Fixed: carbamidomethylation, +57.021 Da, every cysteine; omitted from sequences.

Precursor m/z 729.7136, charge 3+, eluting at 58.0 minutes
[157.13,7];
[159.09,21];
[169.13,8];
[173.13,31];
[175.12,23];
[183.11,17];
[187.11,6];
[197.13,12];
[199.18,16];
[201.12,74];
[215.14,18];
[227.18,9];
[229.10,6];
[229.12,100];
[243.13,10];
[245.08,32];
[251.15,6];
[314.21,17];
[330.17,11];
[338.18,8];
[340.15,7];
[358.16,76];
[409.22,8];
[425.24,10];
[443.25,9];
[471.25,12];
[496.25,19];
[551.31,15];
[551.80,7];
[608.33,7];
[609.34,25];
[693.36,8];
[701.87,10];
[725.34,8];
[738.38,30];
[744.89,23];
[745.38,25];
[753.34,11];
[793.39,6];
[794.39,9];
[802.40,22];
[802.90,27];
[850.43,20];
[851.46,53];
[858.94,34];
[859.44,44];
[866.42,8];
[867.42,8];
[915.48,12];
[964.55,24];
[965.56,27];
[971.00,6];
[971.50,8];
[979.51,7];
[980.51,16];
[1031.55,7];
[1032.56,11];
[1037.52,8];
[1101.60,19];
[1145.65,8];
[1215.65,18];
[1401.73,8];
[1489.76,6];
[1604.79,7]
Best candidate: LDEILDSWNHLLELSAYR [99%]
Modified residues: none; Molecular formula: C99H151N25O31; Calculated mass: 2186.1008 Da; Precursor error: +8.3 ppm; Bond coverage: 17 of 17; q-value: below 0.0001; Observed mass: 2186.119 Da; Residues the ladder does not order: none
Matched peaks:
[157.13,7] none;
[159.09,21] W immonium;
[169.13,8] none;
[173.13,31] none;
[175.12,23] y1;
[183.11,17] none;
[187.11,6] none;
[197.13,12] none;
[199.18,16] internal IL-CO;
[201.12,74] a2;
[215.14,18] internal EI-CO;
[227.18,9] internal IL;
[229.10,6] none;
[229.12,100] b2;
[243.13,10] internal EI;
[245.08,32] internal DE;
[251.15,6] internal HL;
[314.21,17] none;
[330.17,11] a3;
[338.18,8] y2;
[340.15,7] b3-H2O;
[358.16,76] b3;
[409.22,8] y3;
[425.24,10] none;
[443.25,9] a4;
[471.25,12] b4;
[496.25,19] y4;
[551.31,15] y9++;
[551.80,7] none;
[608.33,7] y10++;
[609.34,25] y5;
[693.36,8] none;
[701.87,10] none;
[725.34,8] none;
[738.38,30] y6;
[744.89,23] y12++;
[745.38,25] none;
[753.34,11] none;
[793.39,6] y13-H2O++;
[794.39,9] none;
[802.40,22] y13++;
[802.90,27] y13++ iso1;
[850.43,20] y14-NH3++;
[851.46,53] y7;
[858.94,34] y14++;
[859.44,44] y14++ iso1;
[866.42,8] none;
[867.42,8] none;
[915.48,12] y15++;
[964.55,24] y8;
[965.56,27] y8 iso1;
[971.00,6] y16-H2O++;
[971.50,8] y16-NH3++;
[979.51,7] none;
[980.51,16] none;
[1031.55,7] none;
[1032.56,11] none;
[1037.52,8] y17++;
[1101.60,19] y9;
[1145.65,8] none;
[1215.65,18] y10;
[1401.73,8] y11;
[1489.76,6] none;
[1604.79,7] none

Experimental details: Protein cleavage by trypsin. Source instrument: Q Exactive HF.